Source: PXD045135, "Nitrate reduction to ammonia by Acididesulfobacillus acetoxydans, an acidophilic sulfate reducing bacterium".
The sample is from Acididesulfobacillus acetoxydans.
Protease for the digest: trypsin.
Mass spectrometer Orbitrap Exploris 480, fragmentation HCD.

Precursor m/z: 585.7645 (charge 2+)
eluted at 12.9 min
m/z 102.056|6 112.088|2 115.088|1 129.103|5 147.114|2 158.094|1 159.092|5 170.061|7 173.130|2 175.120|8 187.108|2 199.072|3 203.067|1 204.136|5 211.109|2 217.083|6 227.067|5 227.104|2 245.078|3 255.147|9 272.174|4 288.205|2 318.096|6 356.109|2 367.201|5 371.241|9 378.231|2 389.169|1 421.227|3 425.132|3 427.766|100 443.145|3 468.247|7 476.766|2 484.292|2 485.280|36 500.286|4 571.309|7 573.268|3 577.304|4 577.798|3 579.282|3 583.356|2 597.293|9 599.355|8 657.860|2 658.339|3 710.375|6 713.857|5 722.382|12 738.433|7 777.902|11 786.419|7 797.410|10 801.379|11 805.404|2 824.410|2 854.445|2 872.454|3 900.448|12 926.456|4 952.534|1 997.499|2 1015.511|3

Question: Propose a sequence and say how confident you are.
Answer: EDESLETYGK 99%

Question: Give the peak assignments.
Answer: [(102.06, "a1"), (129.10, "y1-18"), (147.11, "y1"), (187.11, "y2-17"), (204.14, "y2"), (217.08, "a2"), (227.07, "b2-18"), (245.08, "b2"), (356.11, "b3-18"), (367.20, "y3"), (443.15, "b4-18"), (468.25, "y4"), (579.28, "y5-18"), (597.29, "y5"), (710.38, "y6"), (797.41, "y7"), (926.46, "y8")]

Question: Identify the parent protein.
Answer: CoB--CoM heterodisulfide reductase iron-sulfur subunit D (DEACI_0461, A0A8S0WE39), residues 255 to 264.